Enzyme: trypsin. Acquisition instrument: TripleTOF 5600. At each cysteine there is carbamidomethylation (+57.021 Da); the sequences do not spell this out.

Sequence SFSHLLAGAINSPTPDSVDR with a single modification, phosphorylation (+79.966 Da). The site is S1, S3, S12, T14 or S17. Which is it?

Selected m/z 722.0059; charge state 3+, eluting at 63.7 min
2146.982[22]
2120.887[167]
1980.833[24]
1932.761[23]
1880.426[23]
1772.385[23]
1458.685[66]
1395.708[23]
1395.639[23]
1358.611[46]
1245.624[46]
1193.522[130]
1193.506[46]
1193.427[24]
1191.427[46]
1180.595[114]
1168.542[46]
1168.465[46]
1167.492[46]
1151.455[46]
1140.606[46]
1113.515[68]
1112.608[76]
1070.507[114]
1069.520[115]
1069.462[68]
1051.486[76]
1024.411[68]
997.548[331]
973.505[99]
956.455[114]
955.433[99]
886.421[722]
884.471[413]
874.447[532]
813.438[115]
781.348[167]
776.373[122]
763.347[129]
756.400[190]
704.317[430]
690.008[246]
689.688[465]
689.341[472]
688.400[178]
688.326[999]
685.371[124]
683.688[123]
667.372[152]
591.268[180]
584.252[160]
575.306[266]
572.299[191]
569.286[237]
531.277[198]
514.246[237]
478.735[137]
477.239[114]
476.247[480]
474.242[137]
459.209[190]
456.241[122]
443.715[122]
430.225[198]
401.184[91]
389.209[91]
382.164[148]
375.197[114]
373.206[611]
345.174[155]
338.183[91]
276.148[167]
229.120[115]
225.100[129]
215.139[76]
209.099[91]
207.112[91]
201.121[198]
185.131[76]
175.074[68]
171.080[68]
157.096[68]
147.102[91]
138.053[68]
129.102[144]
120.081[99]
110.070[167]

y8^2+ at 443.715 and y8 at 886.421 can be matched with the modification on S12, but not with it on T14. The observation of y4 at 476.247, y6 at 688.326 and y8 at 886.421 is consistent with S12 and inconsistent with S17. Fits S12, not S3: b7 at 756.400, b9 at 884.471 and b10 at 997.548. S12 carries the modification: SFSHLLAGAINS[Phospho]PTPDSVDR.

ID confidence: very strong
Peak assignments:
  389.209 y3
  476.247 y4
  591.268 y5
  688.326 y6
  886.421 y8
  443.715 y8^2+
  685.371 b6
  756.400 b7
  813.438 b8
  884.471 b9
  997.548 b10
  955.433 y9-H3PO4
  956.455 y18-H2O^2+
  1180.595 b12-H3PO4
  1358.611 b13-NH3
  1458.685 b14-H2O
  207.112 a2
  689.341 precursor-H3PO4^3+
  338.183 internal-SHL
  110.070 Imm-H
  120.081 Imm-F